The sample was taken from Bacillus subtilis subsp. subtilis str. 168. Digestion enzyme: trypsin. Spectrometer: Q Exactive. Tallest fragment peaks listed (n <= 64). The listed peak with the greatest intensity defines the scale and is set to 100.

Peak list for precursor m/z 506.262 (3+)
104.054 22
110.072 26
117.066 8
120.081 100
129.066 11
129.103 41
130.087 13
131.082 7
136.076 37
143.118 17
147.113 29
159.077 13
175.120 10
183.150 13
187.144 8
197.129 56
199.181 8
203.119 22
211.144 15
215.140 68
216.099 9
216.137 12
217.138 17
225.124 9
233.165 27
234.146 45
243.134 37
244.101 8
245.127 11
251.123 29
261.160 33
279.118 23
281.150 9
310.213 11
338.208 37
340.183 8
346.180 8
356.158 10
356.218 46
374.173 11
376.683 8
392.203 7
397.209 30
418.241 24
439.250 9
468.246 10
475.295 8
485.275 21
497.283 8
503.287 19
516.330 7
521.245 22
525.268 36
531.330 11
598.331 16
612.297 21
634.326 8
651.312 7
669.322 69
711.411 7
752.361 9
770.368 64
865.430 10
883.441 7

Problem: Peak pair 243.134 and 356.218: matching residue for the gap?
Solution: It works out to 113.084, which fits leucine or isoleucine (L/I) (residue mass 113.084).

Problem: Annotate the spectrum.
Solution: 147.113: y1 +K, 234.146: y2 +S, 397.209: y3 +Y, 468.246: y4 +A, 525.268: y5 +G, 612.297: y6 +S, 669.322: y7 +G, 770.368: y8 +T, 243.134: b2 +EI, 356.218: b3 +I, 503.287: b4 +F, 634.326: b5 +M, 129.103: y1-18, 130.087: y1-17, 216.137: y2-18, 651.312: y7-18, 752.361: y8-18, 376.683: y8-18(2+), 225.124: b2-18, 338.208: b3-18, 485.275: b4-18, 215.140: a2, 475.295: a4, 129.066: internal GA, 131.082: internal TG-28, 159.077: internal TG, 216.099: internal SGA, 233.165: internal IF-28, 251.123: internal FM-28, 261.160: internal IF, 279.118: internal FM, 346.180: internal MIT, 392.203: internal IFM, 104.054: M immonium, 120.081: F immonium, 136.076: Y immonium

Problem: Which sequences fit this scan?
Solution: EIIFMITGSGAYSK
ID confidence: 99%
Other candidates: none in contention

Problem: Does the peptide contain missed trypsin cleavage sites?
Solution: None present.

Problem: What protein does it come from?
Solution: Peptide chain release factor 1 (prfA, P45872), residues 160 to 173.

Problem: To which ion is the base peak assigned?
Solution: The ion F immonium gives the peak at m/z 120.081; it corresponds to the immonium ion of phenylalanine.

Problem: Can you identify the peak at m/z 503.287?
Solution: That's b4 at m/z 503.287, in other words the first 4 residues (EIIF), charge 1+.